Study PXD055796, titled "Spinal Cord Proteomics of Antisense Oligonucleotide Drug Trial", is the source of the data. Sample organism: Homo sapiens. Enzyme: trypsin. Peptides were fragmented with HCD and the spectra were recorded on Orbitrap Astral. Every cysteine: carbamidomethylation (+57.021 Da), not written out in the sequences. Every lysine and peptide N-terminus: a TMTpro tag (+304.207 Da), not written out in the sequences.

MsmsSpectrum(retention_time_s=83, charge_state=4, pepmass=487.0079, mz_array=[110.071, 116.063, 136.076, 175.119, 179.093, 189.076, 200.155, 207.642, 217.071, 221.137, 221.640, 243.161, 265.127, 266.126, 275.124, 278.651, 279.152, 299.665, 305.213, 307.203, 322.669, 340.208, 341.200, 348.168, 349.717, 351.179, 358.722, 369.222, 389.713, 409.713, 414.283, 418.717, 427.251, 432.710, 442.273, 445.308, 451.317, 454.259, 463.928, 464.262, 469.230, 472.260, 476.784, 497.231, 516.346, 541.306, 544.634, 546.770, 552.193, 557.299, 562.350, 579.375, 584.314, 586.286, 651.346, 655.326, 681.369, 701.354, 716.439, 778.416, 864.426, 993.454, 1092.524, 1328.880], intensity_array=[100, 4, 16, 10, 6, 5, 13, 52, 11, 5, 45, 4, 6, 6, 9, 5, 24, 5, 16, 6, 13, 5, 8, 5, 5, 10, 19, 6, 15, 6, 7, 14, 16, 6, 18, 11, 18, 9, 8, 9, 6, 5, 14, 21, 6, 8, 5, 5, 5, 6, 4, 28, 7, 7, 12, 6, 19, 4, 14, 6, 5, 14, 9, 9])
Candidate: HDSGYEVHHQK
Certainty: confident, 99%
Molecular formula: C73[13C]14H131N21[15N]4O25 | Calculated mass: 1944.0099 Da | Error: -3.8 ppm | Share of listed intensity explained: 58% | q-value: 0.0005 | Taxon: Homo sapiens | Order not fixed by the main ion series: none
Matched peaks: imm(H) 110.071, imm(Y) 136.076, b1++ 221.640, HQ internal 266.126, HH internal 275.124, b2++ 279.152, tag ion 305.213, b3++ 322.669, b4++ 351.179, y3++ 358.722, y4++ 427.251, b5++ 432.710, b1 442.273, y1 451.317, y5++ 476.784, b6++ 497.231, y6++ 541.306, b7++ 546.770, b2 557.299, y2-NH3 562.350, y2 579.375, y8++ 651.346, b4 701.354, y3 716.439, b6 993.454, b7 1092.524